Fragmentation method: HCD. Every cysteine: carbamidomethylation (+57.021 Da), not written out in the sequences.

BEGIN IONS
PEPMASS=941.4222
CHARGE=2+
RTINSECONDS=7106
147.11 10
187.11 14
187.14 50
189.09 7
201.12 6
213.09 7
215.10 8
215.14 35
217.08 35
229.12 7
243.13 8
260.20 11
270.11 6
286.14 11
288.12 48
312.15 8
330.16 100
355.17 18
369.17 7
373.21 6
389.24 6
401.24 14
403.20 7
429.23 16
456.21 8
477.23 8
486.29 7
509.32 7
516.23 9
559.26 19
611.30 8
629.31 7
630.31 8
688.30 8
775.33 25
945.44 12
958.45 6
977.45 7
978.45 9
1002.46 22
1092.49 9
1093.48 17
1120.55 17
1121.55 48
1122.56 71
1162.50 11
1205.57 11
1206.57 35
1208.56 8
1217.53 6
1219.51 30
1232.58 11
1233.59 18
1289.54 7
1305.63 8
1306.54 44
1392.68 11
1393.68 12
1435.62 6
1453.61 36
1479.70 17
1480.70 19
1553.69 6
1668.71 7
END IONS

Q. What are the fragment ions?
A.
330.16 → b3
187.14 → a2
1306.54 → y13
1453.61 → y14
215.14 → b2
1219.51 → y12
775.33 → y7
1002.46 → y10
559.26 → y5
355.17 → y3
429.23 → b4
187.11 → int(DV-CO)
945.44 → y9
1162.50 → y11
215.10 → int(DV)
312.15 → b3-H2O
688.30 → y6
229.12 → int(LD)
201.12 → int(LS)

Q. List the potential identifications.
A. TLDVFSGCGGLSEGFHQA (confidence 99%)
Probable co-eluting peptide: SEALSSVLDQEEAMEIK (2+, m/z 939.95): y1 147.11, b2 217.08, y2 260.20, b3 288.12, y3 389.24, y8 977.45, y10 1205.57